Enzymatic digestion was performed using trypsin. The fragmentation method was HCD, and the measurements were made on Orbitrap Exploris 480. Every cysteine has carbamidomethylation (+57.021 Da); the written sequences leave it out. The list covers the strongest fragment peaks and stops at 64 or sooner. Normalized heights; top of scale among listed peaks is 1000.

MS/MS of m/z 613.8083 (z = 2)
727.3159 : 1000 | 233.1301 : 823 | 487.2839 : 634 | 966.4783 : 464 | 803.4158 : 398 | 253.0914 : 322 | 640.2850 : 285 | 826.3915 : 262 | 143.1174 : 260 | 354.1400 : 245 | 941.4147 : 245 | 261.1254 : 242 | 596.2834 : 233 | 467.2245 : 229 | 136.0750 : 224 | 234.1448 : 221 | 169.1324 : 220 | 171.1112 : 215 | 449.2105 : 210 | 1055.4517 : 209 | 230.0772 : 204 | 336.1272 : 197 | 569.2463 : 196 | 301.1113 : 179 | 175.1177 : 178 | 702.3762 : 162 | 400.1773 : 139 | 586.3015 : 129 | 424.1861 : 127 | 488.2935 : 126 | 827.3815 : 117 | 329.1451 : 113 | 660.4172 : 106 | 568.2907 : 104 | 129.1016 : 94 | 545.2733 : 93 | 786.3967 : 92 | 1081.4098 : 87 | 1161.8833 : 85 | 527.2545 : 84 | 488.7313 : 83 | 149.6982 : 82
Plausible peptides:
1) M(ox)LYTSQPGVSK - 0.99
PTMs: oxidation on M1 | Formula: C53H87N13O18S | Calculated mass: 1225.6013 Da | Bond coverage: 5 of 10 | Measured neutral mass: 1225.602 Da | Residues the ladder does not order: M1-L2, S5-Q6, P7-V9, S10-K11
Marked peaks: 129.10: y1-18 | 136.08: imm. Y | 233.13: a2 | 234.14: y2 | 261.13: b2 | 424.19: b3 | 487.28: y5 | 702.38: y7 | 786.40: y8-17 | 803.42: y8 | 966.48: y9